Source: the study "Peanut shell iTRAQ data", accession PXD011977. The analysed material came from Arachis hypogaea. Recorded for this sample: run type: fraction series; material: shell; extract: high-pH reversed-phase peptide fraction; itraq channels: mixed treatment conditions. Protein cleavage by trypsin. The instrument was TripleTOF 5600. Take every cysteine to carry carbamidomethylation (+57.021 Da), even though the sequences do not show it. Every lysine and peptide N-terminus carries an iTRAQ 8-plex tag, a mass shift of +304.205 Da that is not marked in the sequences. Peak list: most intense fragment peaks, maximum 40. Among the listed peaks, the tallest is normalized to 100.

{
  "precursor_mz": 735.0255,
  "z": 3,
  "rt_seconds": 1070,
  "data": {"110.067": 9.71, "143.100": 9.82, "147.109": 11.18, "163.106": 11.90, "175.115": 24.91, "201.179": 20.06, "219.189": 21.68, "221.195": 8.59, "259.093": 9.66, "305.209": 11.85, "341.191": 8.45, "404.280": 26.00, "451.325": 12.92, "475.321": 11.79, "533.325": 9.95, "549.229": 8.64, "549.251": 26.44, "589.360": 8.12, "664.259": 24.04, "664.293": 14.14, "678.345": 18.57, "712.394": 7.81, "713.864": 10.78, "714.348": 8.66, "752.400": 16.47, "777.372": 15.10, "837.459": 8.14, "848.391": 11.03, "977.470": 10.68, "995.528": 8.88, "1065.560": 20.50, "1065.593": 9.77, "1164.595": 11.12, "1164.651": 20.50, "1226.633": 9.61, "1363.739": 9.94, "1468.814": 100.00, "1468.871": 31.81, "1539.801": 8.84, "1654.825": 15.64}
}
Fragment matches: {"549.251": "y(5)", "664.259": "y(6) +N[+0.9840]", "848.391": "y(8) +AL", "533.325": "b(2) +LD", "1226.633": "b(8)", "678.345": "b(9)^2 +E", "713.864": "b(10)^2 +A", "1539.801": "b(11) +L", "1654.825": "b(12) +N[+0.9840]"}
Proposed sequence: LDRYSSAEEALN[+0.9840]GGMER
Assignment confidence: 75%
Neutral mass: 2202.055 Da